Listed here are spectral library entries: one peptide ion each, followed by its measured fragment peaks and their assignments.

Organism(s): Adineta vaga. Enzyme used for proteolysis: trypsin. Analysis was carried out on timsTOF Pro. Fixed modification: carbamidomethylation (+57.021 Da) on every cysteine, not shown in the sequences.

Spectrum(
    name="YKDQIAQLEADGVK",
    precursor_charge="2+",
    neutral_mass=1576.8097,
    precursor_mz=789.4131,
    mz_values=[930.48, 791.40, 648.34, 707.88, 731.39, 407.19, 780.90, 535.25, 303.20, 618.31, 292.17, 1043.57, 1286.66, 489.27, 620.34, 859.45, 631.30, 780.41, 518.22, 1275.63, 1171.62, 1089.56, 1160.59, 933.49, 719.37, 418.23, 545.78, 667.33, 766.90, 1286.63, 254.11, 313.20, 525.24, 513.26, 847.43, 699.37, 734.40, 1172.65, 1276.61, 755.35, 391.19, 477.24, 895.46, 539.25, 272.12, 513.25, 1155.62, 691.38, 830.40, 479.23, 770.37, 678.36, 357.18, 772.91, 843.43, 322.18, 781.85, 390.18, 472.25, 771.90, 713.79, 1333.65, 467.24, 275.13],
    intensity_values=[100, 70, 54, 43, 40, 39, 38, 35, 35, 34, 32, 29, 28, 26, 21, 20, 19, 17, 17, 13, 13, 12, 12, 11, 11, 10, 10, 10, 9, 8, 8, 8, 8, 8, 8, 7, 7, 7, 7, 7, 7, 7, 7, 7, 7, 7, 7, 7, 7, 7, 7, 6, 6, 6, 6, 6, 6, 6, 6, 6, 6, 6, 6, 6],
    ann=["y9", "", "b5", "y13(2+)", "y7", "b3", "prec-NH3(2+)", "b4", "y3", "y6", "b2", "y10", "y12", "y5", "a5", "y8", "b5-NH3", "prec-H2O(2+)", "b4-NH3", "b11", "y11", "b9", "b10", "", "b6", "y4", "", "", "", "", "", "", "", "", "b7", "y13-NH3(2+)", "", "", "", "", "", "", "", "", "internal DGV", "", "", "a6", "b7-NH3", "", "", "", "internal DQI", "", "", "", "", "", "b8-NH3(2+)", "", "", "", "", ""]
)
Probability correct: 99%

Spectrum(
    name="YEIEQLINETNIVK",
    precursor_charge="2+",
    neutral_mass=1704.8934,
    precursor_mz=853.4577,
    mz_values=[930.52, 817.44, 293.11, 663.30, 776.38, 1043.61, 1171.67, 535.24, 265.12, 703.40, 406.20, 574.36, 371.19, 1301.71, 1300.71, 889.47, 473.31, 997.49, 586.34, 635.30, 844.95, 646.28, 552.26, 707.40, 748.39, 613.32, 484.28, 507.25, 698.89, 517.23, 841.39, 800.41, 1413.80, 855.46, 844.46, 569.27, 597.36, 618.28, 731.36, 353.18, 572.27, 246.18, 710.35, 456.28, 647.34, 438.27, 534.26, 645.29, 215.14, 760.37, 482.22, 535.27, 1155.65, 472.21, 404.15, 519.28, 432.19, 553.27, 1133.55, 871.46, 403.16, 830.95, 294.11, 941.50],
    intensity_values=[100, 83, 52, 41, 38, 38, 28, 28, 26, 26, 24, 23, 21, 18, 18, 16, 15, 14, 13, 13, 12, 11, 11, 11, 11, 10, 9, 9, 8, 8, 8, 8, 7, 7, 7, 7, 7, 6, 6, 6, 6, 6, 5, 5, 5, 5, 5, 5, 5, 5, 5, 4, 4, 4, 4, 4, 4, 4, 4, 4, 4, 4, 4, 4],
    ann=["y8", "y7", "b2", "b5", "b6", "y9", "y10", "b4", "a2", "y6", "b3", "y5", "internal IEQ", "y11 M+1", "y11", "b7", "y4", "", "y10(2+)", "a5", "prec-NH3(2+)", "b5-NH3", "", "y12(2+)", "a6", "", "internal IEQL", "a4", "y12-NH3(2+)", "b4-H2O", "", "y7-NH3", "y12", "", "prec-H2O(2+)", "", "", "", "", "internal IEQ-H2O", "", "y2", "", "y4-NH3", "", "", "", "b5-H2O", "", "", "", "", "", "", "", "", "", "", "", "b7-H2O", "", "", "", ""]
)
Probability correct: 99%

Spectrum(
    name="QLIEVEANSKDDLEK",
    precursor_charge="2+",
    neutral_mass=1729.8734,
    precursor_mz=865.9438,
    mz_values=[857.44, 856.94, 1019.51, 1148.54, 484.28, 745.37, 338.21, 1247.61, 801.92, 467.27, 355.23, 712.39, 466.27, 389.24, 689.34, 783.42, 555.35, 504.26, 583.34, 834.41, 1376.65, 949.47, 1021.51, 1378.67, 470.26, 874.41, 1150.54, 1149.53, 242.15, 619.29, 857.90, 559.27, 456.29, 765.42, 745.89, 784.39, 948.46, 931.43, 538.35, 632.28, 467.25, 566.26, 566.32, 740.37, 695.37, 836.42, 744.35, 574.78, 357.18, 443.21, 613.31, 737.87, 793.40, 281.16, 583.43, 593.80, 586.27, 792.41, 516.22, 848.90, 337.22, 661.33, 538.32, 681.33],
    intensity_values=[100, 71, 28, 26, 22, 16, 15, 13, 12, 12, 11, 10, 10, 9, 9, 9, 9, 9, 8, 8, 7, 7, 7, 7, 7, 7, 7, 6, 6, 6, 6, 6, 6, 6, 5, 5, 5, 5, 5, 4, 4, 4, 4, 4, 4, 4, 4, 4, 4, 4, 3, 3, 3, 3, 3, 3, 3, 3, 3, 3, 3, 3, 3, 3],
    ann=["prec-NH3(2+)", "prec-H2O(2+)", "y9", "y10", "b4", "y13(2+)", "b3-NH3", "y11", "y14(2+)", "", "b3", "b6", "b4-H2O", "y3", "", "b7", "a5", "y4", "b5", "y7", "y12", "", "", "", "", "", "", "", "b2", "y5", "", "", "", "b7-H2O", "", "b14-NH3(2+)", "y8", "y8-NH3", "", "", "b4-NH3", "y10-NH3(2+)", "b5-NH3", "", "b6-NH3", "", "", "y10(2+)", "", "", "", "", "y14-NH3(2+)", "", "", "", "", "", "", "", "b3-H2O", "", "", ""]
)
Probability correct: 99%

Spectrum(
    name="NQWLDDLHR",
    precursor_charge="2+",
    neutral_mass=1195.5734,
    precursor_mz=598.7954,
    mz_values=[768.40, 954.48, 655.32, 577.25, 555.24, 568.25, 590.27, 540.29, 559.75, 562.25, 559.24, 584.27, 497.21, 546.24, 802.32, 581.28, 546.77, 575.76, 558.25, 581.76, 751.38, 553.25, 490.21, 243.12, 764.26, 451.70, 543.17, 425.26, 429.19, 821.43, 540.23, 590.23, 936.47, 538.20, 251.15, 501.31, 533.26, 367.14, 669.33, 312.18, 938.44, 580.32, 575.25, 644.22, 537.72, 468.19, 693.36, 485.24, 532.24, 477.74, 544.24, 424.69, 533.28, 589.27, 578.27, 590.09, 591.82, 589.30, 718.43, 881.36, 296.07, 366.16, 581.26, 526.22],
    intensity_values=[100, 75, 59, 46, 42, 31, 27, 22, 20, 18, 17, 15, 14, 14, 13, 12, 12, 12, 11, 11, 11, 10, 10, 10, 9, 9, 8, 8, 8, 8, 8, 8, 8, 8, 7, 7, 7, 7, 7, 7, 7, 7, 7, 7, 7, 7, 7, 6, 6, 6, 6, 6, 6, 6, 6, 6, 6, 6, 6, 6, 6, 6, 6, 6],
    ann=["y6", "y7", "y5", "", "", "", "prec-NH3(2+)", "y4", "", "", "", "", "", "", "", "", "", "", "", "", "y6-NH3", "", "", "", "", "", "", "y3", "b3", "", "", "", "y7-H2O", "", "", "", "y8-NH3(2+)", "", "", "y2", "", "", "", "", "", "", "", "", "", "y7(2+)", "", "", "", "", "", "", "", "", "", "", "", "", "", ""]
)
Probability correct: 99%

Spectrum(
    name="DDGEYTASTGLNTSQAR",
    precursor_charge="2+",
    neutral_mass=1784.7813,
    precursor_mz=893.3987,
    mz_values=[846.44, 1034.52, 947.49, 681.24, 676.34, 417.13, 1105.56, 734.26, 752.27, 580.19, 789.42, 839.31, 1206.61, 663.23, 884.39, 562.29, 461.25, 875.39, 821.30, 922.34, 389.13, 552.19, 811.31, 685.34, 1369.67, 904.34, 628.84, 940.36, 645.21, 399.11, 473.16, 246.18, 653.24, 529.24, 1110.46, 608.22, 770.87, 895.43, 636.22, 790.42, 288.08, 803.29, 676.83, 433.18, 548.20, 754.28, 862.88, 876.35, 518.17, 895.78, 887.30, 689.24, 820.41, 371.12, 586.29, 705.23, 675.28, 741.27, 979.37, 465.16, 620.20, 761.36, 998.37, 572.20],
    intensity_values=[100, 87, 66, 65, 61, 58, 57, 55, 43, 37, 35, 33, 31, 30, 30, 27, 24, 24, 20, 18, 17, 16, 15, 13, 13, 13, 12, 11, 11, 11, 10, 10, 10, 10, 10, 9, 9, 9, 9, 8, 8, 8, 8, 8, 8, 7, 7, 7, 6, 6, 6, 6, 6, 6, 6, 6, 6, 5, 5, 5, 5, 5, 5, 5],
    ann=["y8", "y10", "y9", "b6", "y6", "b4", "y11", "b7-H2O", "b7", "b5", "y7", "b8", "y12", "b6-H2O", "prec-H2O(2+)", "y5", "y4", "", "b8-H2O", "b9-H2O", "a4", "a5", "a8", "y13(2+)", "y13", "", "", "b9", "", "b4-H2O", "", "", "a6", "", "b11", "", "", "", "", "", "b3", "", "y13-NH3(2+)", "", "", "", "", "", "", "", "", "", "", "", "", "", "", "", "b10-H2O", "internal DGEY", "", "", "", ""]
)
Probability correct: 99%